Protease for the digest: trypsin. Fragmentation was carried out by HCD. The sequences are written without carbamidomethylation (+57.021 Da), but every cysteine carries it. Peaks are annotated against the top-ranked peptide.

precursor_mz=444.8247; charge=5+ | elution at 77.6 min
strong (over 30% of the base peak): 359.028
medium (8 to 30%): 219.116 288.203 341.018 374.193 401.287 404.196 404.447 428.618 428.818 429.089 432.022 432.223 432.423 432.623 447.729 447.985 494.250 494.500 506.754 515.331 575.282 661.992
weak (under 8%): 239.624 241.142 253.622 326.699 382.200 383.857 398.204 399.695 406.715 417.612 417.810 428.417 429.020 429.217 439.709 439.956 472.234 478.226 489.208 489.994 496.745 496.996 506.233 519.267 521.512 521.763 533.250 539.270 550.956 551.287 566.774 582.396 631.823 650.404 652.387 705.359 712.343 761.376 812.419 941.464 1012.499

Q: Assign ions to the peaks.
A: y2 288.203; y3 401.287; y4 515.331; y5 652.387; y5 2+ 326.699; y6 812.419; y6 2+ 406.715; y7 941.464; y8 1012.499; y8 2+ 506.754; y9 2+ 575.282; y9 3+ 383.857; y10 2+ 631.823; y11 2+ 705.359; y13 3+ 550.956; y6-NH3 2+ 398.204; y9-NH3 2+ 566.774; b5-CH4SO 506.233; a2 219.116; p-CH4SO 5+ 432.022; p-CH4SO 5+ M+1 432.223; p-CH4SO 5+ M+2 432.423; p-CH4SO 5+ M+3 432.623; y13 3+ M+1 551.287

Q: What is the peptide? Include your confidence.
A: M[+15.9949]VADHLQFLHAECHNIIR
Probability: 99%